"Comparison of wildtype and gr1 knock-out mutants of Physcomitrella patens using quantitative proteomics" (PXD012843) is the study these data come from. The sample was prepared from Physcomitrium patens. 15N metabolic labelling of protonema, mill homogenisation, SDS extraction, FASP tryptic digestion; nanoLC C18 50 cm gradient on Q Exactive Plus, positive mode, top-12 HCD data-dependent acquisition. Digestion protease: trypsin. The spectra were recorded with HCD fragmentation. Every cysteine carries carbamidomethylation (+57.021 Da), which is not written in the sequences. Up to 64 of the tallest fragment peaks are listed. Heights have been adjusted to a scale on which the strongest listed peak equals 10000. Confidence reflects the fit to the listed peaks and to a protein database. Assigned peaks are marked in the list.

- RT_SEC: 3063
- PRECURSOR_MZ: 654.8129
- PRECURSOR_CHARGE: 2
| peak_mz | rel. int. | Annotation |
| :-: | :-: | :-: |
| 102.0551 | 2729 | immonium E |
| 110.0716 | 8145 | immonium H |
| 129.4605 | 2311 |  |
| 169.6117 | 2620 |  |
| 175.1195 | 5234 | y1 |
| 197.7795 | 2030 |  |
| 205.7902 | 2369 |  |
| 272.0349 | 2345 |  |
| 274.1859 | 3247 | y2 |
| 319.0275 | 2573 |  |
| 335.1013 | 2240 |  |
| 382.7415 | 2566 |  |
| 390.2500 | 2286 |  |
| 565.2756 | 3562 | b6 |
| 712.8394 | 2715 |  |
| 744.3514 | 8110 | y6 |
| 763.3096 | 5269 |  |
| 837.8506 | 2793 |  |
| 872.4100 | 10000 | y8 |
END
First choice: GLEHGAPEDEVR (confidence 90%)
Modified residues: none | Calculated mass: 1307.6106 Da | Mass error: +0.5 ppm | Bond coverage: 4 of 11 | Source protein: Superoxide dismutase [Cu-Zn] (LOC112276758, A9RN26) | Protein positions: 70-81 | Organism: Physcomitrium patens | Stretches of unproven order: G1-H4, G5-A6, P7-E10